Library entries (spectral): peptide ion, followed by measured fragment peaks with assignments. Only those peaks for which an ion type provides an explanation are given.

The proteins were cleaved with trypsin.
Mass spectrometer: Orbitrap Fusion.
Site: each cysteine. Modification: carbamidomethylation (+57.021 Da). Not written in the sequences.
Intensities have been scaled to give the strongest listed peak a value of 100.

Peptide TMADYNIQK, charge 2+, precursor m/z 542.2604
982.464	4.9 "y8"
851.425	94.4 "y7"
834.400	5.6 "y7-NH3"
780.389	26.1 "y6"
665.361	25.0 "y5"
648.333	3.0 "y5-NH3"
506.225	4.7 "int DYNI"
502.299	10.4 "y4"
464.177	21.0 "int ADYN"
419.158	3.4 "b4"
393.140	9.5 "int DYN"
391.197	5.2 "int YNI"
388.255	14.4 "y3"
350.134	6.0 "int ADY"
278.113	13.9 "int YN"
275.171	16.1 "y2"
258.144	17.9 "y2-NH3"
257.161	12.8 "y2-H2O"
250.118	3.7 "int YN-CO"
242.150	4.5 "int IQ"
233.095	27.9 "b2"
205.100	100.0 "a2"
147.113	7.6 "y1"
136.076	8.9 "imm Y"
130.086	3.9 "y1-NH3"
129.102	14.7 "y1-H2O"
Confidence: very strong, 99%

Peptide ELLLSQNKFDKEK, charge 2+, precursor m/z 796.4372
1349.745	12.9 "y11"
1236.657	35.7 "y10"
1188.623	4.7 "b10"
1170.612	5.4 "b10-H2O"
1123.572	73.4 "y9"
1105.562	8.5 "y9-H2O"
1036.542	8.2 "y8"
1019.519	11.3 "y8-NH3"
908.485	12.1 "y7"
794.441	5.2 "y6"
787.431	25.2 "precursor-H2O++"
731.916	8.0 "y12++"
723.387	4.7 "b12++"
714.382	3.9 "b12-H2O++"
675.372	14.5 "y11++"
666.344	15.0 "y5"
648.338	4.4 "y5-H2O"
618.833	14.1 "y10++"
562.291	18.5 "y9++"
519.280	9.4 "y4"
510.264	3.8 "y8-NH3++"
469.303	7.2 "b4"
451.291	6.6 "b4-H2O"
404.250	17.6 "y3"
356.217	44.7 "b3"
338.206	16.4 "b3-H2O"
276.155	15.6 "y2"
258.144	16.3 "y2-H2O"
243.133	100.0 "b2"
227.175	5.5 "int LL"
225.123	14.0 "b2-H2O"
216.097	4.7 "int SQ"
215.139	56.4 "a2"
199.180	9.5 "int LL-CO"
147.113	9.6 "y1"
130.086	9.5 "y1-NH3"
129.102	15.0 "y1-H2O"
Confidence: very strong, 99%

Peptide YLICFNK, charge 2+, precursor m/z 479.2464
794.423	3.5 "y6"
681.337	15.2 "y5"
664.310	1.3 "y5-NH3"
568.254	19.3 "y4"
551.227	3.0 "y4-NH3"
535.233	1.0 "int ICFN"
422.148	5.3 "int CFN"
421.189	2.5 "int ICF"
408.223	13.6 "y3"
391.195	2.2 "y3-NH3"
387.205	3.3 "int LIC"
308.106	6.5 "int CF"
280.111	10.2 "int CF-CO"
277.154	6.5 "b2"
274.122	12.4 "int IC"
262.118	2.4 "int FN"
261.155	16.0 "y2"
249.159	40.4 "a2"
246.127	2.9 "int IC-CO"
244.129	6.0 "y2-NH3"
243.145	1.3 "y2-H2O"
227.175	1.3 "int LI"
199.180	3.1 "int LI-CO"
147.113	6.8 "y1"
136.076	100.0 "imm Y"
133.043	3.4 "imm C(cam)"
130.086	3.2 "y1-NH3"
129.102	17.2 "y1-H2O"
120.081	7.1 "imm F"
Confidence: very strong, 99%

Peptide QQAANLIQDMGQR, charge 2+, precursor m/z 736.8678
1216.609	79.6 "y11"
1199.575	3.8 "y11-NH3"
1145.568	45.1 "y10"
1074.533	65.9 "y9"
1057.508	9.3 "y9-NH3"
964.483	5.1 "b9-H2O"
960.492	43.8 "y8"
847.408	100.0 "y7"
734.323	79.5 "y6"
727.861	33.0 "precursor-H2O++"
721.397	3.3 "b7-H2O"
717.298	17.7 "y6-NH3"
716.314	11.2 "y6-H2O"
609.298	30.8 "b6-NH3"
608.315	5.2 "b6-H2O"
606.266	31.4 "y5"
589.239	2.9 "y5-NH3"
496.215	15.2 "b5-NH3"
495.230	13.3 "b5-H2O"
491.239	85.4 "y4"
474.214	4.5 "y4-NH3"
399.199	3.2 "b4"
382.171	21.5 "b4-NH3"
381.188	11.6 "b4-H2O"
360.198	18.4 "y3"
328.161	10.2 "b3"
311.134	82.3 "b3-NH3"
310.150	20.3 "b3-H2O"
303.177	3.6 "y2"
299.171	3.2 "int ANL"
257.124	32.3 "b2"
240.097	63.2 "b2-NH3"
239.113	28.1 "b2-H2O"
186.087	9.8 "int AN"
175.119	22.1 "y1"
158.092	3.9 "y1-NH3"
Confidence: very strong, 99%